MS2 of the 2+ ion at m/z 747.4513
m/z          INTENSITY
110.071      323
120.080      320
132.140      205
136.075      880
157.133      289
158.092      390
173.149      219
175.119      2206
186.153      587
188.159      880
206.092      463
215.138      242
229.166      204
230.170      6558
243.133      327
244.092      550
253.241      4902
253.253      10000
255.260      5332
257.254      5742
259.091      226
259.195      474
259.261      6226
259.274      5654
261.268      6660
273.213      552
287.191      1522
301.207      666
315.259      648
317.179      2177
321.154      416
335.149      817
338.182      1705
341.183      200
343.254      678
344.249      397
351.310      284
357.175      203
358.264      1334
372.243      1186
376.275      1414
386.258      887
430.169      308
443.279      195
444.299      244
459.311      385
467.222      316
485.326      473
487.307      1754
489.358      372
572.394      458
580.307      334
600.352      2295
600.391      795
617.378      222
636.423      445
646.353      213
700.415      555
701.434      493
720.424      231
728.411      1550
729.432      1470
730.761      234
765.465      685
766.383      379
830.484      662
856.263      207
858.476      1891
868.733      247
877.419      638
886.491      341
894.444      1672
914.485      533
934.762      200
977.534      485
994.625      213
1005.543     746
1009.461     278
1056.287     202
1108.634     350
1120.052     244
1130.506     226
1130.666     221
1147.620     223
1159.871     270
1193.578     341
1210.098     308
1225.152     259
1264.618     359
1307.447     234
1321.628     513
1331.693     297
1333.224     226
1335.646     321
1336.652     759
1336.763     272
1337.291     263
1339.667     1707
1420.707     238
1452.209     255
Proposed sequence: [+229.1629]-GVTLEEFIK[+229.1629], high, 90%
Modifications: a TMT 6/10/11-plex tag on the N-terminus and a TMT 6/10/11-plex tag on K9
Calculated mass: 1492.8907 Da
Intensity explained: 22%
Fragment annotation:
ion	m/z
y1	376.275
y2	489.358
y3	636.423
y4	765.465
y7	1108.634
b1	287.191
b2	386.258
b3	487.307
b4	600.391
b5	729.432
b6	858.476
b7	1005.543
a1	259.195
a2	358.264
a3	459.311
a4	572.394
a5	701.434
a6	830.484
imm. F	120.080
tag ion	230.170
Probably co-isolated: [+229.1629]-AAIDQWLEYR [z=2] - y1 175.119, y2 338.182, b2 372.243, y3 467.222, b3 485.326, y4 580.307, b4 600.352, b5 728.411, y5 766.383, y6 894.444, b6 914.485

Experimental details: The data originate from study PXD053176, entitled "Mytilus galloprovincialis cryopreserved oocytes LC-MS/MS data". The material is from Mytilus galloprovincialis. The sample: material: oocytes; multiplexed conditions: seawater control, DMSO 1.5 M, ethylene glycol 1.5 M, each cryoprotectant with flash freezing or monitored slow freezing; fraction: 5. Cleaved with trypsin. The mass spectrometer was LTQ Orbitrap Elite.